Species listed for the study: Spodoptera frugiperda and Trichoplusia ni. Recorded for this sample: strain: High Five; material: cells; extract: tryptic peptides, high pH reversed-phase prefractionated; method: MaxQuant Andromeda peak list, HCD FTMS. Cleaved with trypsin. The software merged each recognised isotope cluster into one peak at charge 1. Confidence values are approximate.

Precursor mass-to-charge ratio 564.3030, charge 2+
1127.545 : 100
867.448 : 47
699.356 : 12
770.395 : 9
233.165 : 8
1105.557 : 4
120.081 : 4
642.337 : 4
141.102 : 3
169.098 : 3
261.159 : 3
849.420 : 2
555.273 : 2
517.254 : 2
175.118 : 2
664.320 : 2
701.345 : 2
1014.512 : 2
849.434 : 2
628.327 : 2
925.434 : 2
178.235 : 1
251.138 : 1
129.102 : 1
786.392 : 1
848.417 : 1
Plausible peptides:
#1 IFPAGPGHFGK [firm, 99%]
Chemical formula: C55H78N14O12 | Calculated monoisotopic mass: 1126.5924 Da | Explained intensity: 41% | Precursor neutral mass: 1126.591 Da | Order not shown by the fragments: P6-K11
Annotated peaks:
m/z 867.448: y9
m/z 699.356: y7
m/z 770.395: y8
m/z 233.165: a2
m/z 120.081: immonium F
m/z 642.337: y6
m/z 261.159: b2
m/z 517.254: internal PAGPGH
m/z 1014.512: y10
m/z 129.102: y1-H2O